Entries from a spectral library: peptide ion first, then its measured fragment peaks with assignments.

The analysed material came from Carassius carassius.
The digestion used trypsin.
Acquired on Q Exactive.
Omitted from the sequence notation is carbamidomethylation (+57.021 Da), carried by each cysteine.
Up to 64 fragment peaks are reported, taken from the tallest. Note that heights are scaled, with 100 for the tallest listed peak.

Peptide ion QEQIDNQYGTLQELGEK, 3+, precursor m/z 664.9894
-----
162.54 [3]
162.55 [5]
173.13 [3]
175.12 [3]
197.13 [4]
212.07 [3]
212.10 [3]
224.60 [3]
225.10 [3]
230.08 [6] = internal DN
240.10 [4] = b2-H2O
241.08 [8] = b2-NH3
243.11 [4] = internal NQ
247.11 [4]
258.11 [7] = b2
260.72 [3]
301.54 [3]
307.64 [4]
310.08 [4]
312.18 [3]
319.49 [4]
333.18 [17] = y3
349.52 [3]
369.14 [29] = b3-NH3
386.17 [14] = b3
400.99 [4]
404.68 [4]
418.75 [7]
419.69 [6]
446.26 [20] = y4
454.22 [6]
479.71 [4]
481.25 [8] = b4-H2O
482.23 [7] = b4-NH3
492.23 [4]
499.25 [17] = b4
546.93 [6]
575.31 [10] = y5
597.27 [6]
607.54 [6]
612.28 [6]
613.30 [2]
614.28 [5] = b5
650.24 [9]
685.35 [6] = y6-H2O
686.34 [22] = y6-NH3
703.36 [31] = y6
711.30 [5] = b6-NH3
740.34 [7]
816.44 [23] = y7
817.46 [8]
823.38 [8]
838.37 [9] = b7-H2O
839.36 [23] = b7-NH3
856.37 [8] = b7
917.50 [8] = y8
956.50 [25] = y9-H2O
970.92 [6]
974.52 [100] = y9
1119.56 [22] = y10-H2O
1137.57 [23] = y10
1223.08 [15]
1224.57 [12]
-----
Assignment confidence: almost certain, 99%